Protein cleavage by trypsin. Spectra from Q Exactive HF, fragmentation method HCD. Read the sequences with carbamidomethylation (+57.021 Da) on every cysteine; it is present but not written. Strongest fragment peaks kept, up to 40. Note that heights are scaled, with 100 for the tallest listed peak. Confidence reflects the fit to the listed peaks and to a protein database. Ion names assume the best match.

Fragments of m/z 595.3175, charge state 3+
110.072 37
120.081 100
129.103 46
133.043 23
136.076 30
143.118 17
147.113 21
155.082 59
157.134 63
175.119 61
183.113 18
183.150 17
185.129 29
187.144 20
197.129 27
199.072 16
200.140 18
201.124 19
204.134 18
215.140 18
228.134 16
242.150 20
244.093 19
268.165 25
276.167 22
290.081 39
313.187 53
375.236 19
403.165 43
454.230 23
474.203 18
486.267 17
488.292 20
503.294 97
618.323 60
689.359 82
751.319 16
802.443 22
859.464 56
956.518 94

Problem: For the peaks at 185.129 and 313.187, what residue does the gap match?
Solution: Observed difference: 128.058. Matching residue: glutamine (Q). Residue mass: 128.059.

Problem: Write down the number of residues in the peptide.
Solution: 16 residues long.

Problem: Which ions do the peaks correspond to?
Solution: [(175.119, "y1"), (276.167, "y2"), (375.236, "y3"), (503.294, "y4"), (618.323, "y5"), (689.359, "y6"), (802.443, "y7"), (859.464, "y8"), (956.518, "y9"), (185.129, "b2"), (313.187, "b3"), (486.267, "y4-NH3"), (157.134, "a2"), (155.082, "internal PG"), (183.113, "internal VT-H2O"), (200.140, "internal QV-CO"), (201.124, "internal VT"), (228.134, "internal QV"), (242.150, "internal LQ"), (244.093, "internal DQ"), (268.165, "internal LPG"), (290.081, "internal CE"), (403.165, "internal ICE"), (454.230, "internal PGLAD"), (133.043, "imm. C(cam)")]

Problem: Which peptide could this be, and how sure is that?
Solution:
1. ALQICELPGLADQVTR	99%

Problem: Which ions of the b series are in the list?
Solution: b2 and b3.